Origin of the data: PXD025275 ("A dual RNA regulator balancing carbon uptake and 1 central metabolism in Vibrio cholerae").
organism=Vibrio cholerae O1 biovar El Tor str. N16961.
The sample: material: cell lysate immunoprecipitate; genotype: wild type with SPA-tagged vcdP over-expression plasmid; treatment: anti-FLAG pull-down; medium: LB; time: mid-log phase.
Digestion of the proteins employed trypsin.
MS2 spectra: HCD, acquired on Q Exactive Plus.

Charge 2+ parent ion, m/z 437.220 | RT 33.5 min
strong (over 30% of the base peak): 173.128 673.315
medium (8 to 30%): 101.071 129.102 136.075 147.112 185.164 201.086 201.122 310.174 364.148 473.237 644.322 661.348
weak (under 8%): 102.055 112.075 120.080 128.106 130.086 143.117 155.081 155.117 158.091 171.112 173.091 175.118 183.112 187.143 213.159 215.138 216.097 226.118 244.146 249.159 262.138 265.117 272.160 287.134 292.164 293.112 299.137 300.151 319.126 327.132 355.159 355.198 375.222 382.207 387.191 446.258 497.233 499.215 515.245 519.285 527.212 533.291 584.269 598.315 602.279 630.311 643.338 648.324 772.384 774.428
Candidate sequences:
- TVAEYYK, probability 0.99
Intensity explained: 70% | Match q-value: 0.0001 | Source protein: Chromosomal replication initiator protein DnaA (dnaA, Q9KVX6) | Species: Vibrio cholerae | Order taken from the database: none
Ions assigned:
  173.13 a2
  673.32 y5
  136.08 imm(Y)
  310.17 y2
  129.10 y1-H2O
  364.15 int AEY
  473.24 y3
  201.12 b2
  147.11 y1
  201.09 int AE
  602.28 y4
  299.14 int YY-CO
  772.38 y6
  130.09 y1-NH3
  292.16 y2-H2O
  143.12 int VA-CO
  584.27 y4-H2O
  173.09 int AE-CO
  102.06 imm(E)
  293.11 int EY
  171.11 int VA
  183.11 b2-H2O
  327.13 int YY
  272.16 b3
  265.12 int EY-CO
  527.21 int AEYY
  300.15 int VAE